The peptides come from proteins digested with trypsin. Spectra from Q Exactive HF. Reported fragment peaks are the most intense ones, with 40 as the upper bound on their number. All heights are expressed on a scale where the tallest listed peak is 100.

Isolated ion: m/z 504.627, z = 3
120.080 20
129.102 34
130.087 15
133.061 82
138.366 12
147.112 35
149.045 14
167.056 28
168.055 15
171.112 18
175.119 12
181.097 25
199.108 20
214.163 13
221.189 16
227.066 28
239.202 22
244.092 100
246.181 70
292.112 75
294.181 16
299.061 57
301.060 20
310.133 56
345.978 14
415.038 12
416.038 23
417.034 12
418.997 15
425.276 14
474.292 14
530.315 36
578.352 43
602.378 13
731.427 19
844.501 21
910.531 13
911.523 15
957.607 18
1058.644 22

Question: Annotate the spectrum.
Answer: 244.09 b2; 246.18 y2; 578.35 y10^2+; 147.11 y1; 129.10 y1-H2O; 227.07 b2-NH3; 1058.64 y9; 731.43 y6; 130.09 y1-NH3; 425.28 internal IPTL; 474.29 y4

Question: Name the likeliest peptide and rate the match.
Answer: {"DQIPTLLEKLDVK": "99%"}